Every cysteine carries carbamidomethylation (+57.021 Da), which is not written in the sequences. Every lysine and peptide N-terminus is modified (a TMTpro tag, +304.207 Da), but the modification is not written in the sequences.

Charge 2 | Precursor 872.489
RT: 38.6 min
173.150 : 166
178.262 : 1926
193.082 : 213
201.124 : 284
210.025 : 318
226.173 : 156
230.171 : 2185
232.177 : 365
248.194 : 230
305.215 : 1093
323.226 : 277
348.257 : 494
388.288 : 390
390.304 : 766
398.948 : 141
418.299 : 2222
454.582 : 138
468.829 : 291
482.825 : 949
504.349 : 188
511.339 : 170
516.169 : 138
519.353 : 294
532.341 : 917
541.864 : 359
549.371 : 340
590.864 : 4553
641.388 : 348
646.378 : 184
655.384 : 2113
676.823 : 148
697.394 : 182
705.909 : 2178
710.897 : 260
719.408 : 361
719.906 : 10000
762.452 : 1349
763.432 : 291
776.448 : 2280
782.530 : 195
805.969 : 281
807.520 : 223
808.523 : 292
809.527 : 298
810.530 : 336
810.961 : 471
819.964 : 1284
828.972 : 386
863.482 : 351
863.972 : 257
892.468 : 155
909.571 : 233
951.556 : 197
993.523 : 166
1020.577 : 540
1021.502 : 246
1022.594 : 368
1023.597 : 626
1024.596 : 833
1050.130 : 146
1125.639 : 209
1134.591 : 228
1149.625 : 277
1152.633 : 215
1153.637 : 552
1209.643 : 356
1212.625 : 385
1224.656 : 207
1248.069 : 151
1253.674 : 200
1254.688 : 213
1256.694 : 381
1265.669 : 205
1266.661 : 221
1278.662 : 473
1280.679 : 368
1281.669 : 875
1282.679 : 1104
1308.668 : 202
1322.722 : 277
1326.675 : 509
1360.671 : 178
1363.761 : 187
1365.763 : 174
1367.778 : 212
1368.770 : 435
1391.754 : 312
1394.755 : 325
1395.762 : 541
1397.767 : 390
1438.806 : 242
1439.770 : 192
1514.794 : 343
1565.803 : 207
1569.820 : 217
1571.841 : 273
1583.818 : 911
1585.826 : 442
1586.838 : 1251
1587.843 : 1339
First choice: LNKTDEEISS
Reliability: strong, 95%
Modifications: only the fixed ones | Chemical formula: C62[13C]14H128N14[15N]4O27 | Intensity explained: 46% | Bonds covered: 7 of 9 | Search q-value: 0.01 | Taxon: Mus musculus | Precursor neutral mass: 1742.963 Da
What each peak is: 193.082 (y2+); 201.124 (internal IS); 305.215 (whole tag); 390.304 (a1+); 418.299 (b1+); 504.349 (a2+); 532.341 (b2+); 590.864 (b5++); 646.378 (b6-H2O++); 655.384 (b6++); 710.897 (b7-H2O++); 719.906 (b7++); 763.432 (internal NKTD); 776.448 (b8++); 810.961 (b9-H2O++); 819.964 (b9++); 863.482 (p-H2O++); 863.972 (p-NH3++); 1212.625 (y8+); 1308.668 (y9-H2O+); 1326.675 (y9+); 1438.806 (b7+)

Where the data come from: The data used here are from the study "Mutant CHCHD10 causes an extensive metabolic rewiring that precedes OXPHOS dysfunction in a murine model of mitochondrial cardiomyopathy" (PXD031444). Sample: Mus musculus. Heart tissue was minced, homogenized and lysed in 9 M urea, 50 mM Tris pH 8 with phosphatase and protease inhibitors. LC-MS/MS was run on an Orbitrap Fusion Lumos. Conditions of this sample: material: heart. Digestion enzyme: trypsin. Data were collected with HCD fragmentation on Orbitrap Fusion Lumos.